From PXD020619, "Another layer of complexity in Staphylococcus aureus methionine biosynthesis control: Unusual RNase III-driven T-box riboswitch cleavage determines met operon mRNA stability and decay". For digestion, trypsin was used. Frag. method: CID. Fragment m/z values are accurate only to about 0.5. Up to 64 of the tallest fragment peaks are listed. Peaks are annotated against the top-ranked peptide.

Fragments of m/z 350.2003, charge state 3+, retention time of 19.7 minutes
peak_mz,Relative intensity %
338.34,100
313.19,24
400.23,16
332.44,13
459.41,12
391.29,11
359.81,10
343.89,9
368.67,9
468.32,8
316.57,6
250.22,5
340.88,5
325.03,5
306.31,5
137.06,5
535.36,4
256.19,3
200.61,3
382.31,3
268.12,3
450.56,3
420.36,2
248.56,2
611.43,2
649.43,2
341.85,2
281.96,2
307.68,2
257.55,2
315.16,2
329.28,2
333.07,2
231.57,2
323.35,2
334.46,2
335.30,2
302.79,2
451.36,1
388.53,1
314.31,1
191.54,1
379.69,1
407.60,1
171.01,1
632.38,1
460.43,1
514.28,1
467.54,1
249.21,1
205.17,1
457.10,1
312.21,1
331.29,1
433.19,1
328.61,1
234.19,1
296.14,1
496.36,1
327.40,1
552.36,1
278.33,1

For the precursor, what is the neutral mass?
With 1.00728 as the proton mass, (m/z − 1.00728) × 3 = 1047.579 Da.

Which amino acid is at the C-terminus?
Arginine, symbol R.

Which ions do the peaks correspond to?
256.19 [y2 +AR(+10.01)] | 313.19 [y3 +G] | 400.23 [y4 +S] | 200.61 [y4++] | 468.32 [y9++] | 250.22 [b2 +LK(+8.01)] | 420.36 [b4 +VA] | 535.36 [b5 +D] | 268.12 [b5++] | 649.43 [b6 +N] | 368.67 [b7++ +S] | 382.31 [y4-H2O] | 391.29 [y8-H2O++] | 459.41 [y9-H2O++] | 359.81 [b7-H2O++]

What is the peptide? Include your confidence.
LK(+8.01)VADNSGAR(+10.01) (0.99)

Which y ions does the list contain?
y2, y3, y4 and y9.